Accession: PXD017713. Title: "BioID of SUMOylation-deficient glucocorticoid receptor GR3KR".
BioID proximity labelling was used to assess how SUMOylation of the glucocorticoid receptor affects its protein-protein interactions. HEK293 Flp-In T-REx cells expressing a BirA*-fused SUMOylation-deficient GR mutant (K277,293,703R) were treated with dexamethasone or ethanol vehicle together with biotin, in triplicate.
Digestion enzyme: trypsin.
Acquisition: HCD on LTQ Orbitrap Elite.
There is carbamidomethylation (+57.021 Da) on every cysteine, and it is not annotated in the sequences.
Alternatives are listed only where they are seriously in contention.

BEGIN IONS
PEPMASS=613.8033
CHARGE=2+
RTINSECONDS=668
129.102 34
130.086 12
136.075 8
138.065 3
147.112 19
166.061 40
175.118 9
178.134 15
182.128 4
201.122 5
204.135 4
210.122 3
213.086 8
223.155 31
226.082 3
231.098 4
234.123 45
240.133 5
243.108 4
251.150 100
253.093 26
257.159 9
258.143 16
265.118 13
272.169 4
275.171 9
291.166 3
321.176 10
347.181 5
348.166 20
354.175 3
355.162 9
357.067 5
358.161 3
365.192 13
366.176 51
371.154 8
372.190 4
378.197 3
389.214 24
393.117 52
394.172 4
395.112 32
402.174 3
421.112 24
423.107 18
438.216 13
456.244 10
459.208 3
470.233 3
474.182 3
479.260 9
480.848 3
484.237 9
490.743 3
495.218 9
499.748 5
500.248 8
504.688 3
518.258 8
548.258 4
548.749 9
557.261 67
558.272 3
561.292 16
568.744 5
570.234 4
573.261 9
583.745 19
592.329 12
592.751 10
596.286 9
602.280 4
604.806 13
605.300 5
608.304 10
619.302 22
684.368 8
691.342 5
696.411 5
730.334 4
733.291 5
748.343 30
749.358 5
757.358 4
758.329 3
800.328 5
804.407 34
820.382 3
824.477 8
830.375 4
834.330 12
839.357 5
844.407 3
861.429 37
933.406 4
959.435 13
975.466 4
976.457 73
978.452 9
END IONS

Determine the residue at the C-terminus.
K = lysine.

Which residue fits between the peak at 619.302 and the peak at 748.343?
That is a gap of 129.041, so it matches glutamate (E) (residue mass 129.043).

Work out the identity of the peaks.
y1+ +K at 147.112, y2+ +Q at 275.171, y3+ +N at 389.214, y4+ +E at 518.258, y5+ +T at 619.302, y6+ +E at 748.343, y7+ +I at 861.429, y8+ +D at 976.457, y9++ +H at 557.261, b2+ +LH at 251.150, b3+ +D at 366.176, b4+ +I at 479.260, b5+ +E at 608.304, y1-H2O+ at 129.102, y1-NH3+ at 130.086, y2-H2O+ at 257.159, y2-NH3+ at 258.143, y3-NH3+ at 372.190, y4-H2O+ at 500.248, y5-NH3+ at 602.280, y6-H2O+ at 730.334, y7-NH3+ at 844.407, y8-NH3+ at 959.435, y9-H2O++ at 548.258, y9-NH3++ at 548.749, b3-H2O+ at 348.166, b6-H2O+ at 691.342, b7-H2O+ at 820.382, a2+ at 223.155, int. ET-H2O at 213.086, int. ET at 231.098, int. NQ at 243.108, int. HD at 253.093, int. DIE at 358.161, int. DIET at 459.208, int. ETEN at 474.182, int. HDIE at 495.218

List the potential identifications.
LHDIETENQK
Probability correct: 99%

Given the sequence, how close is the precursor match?
That is an error of -1.5 ppm, since the calculated m/z is 613.8042.

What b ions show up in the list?
b2, b3, b4 and b5.

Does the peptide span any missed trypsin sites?
No.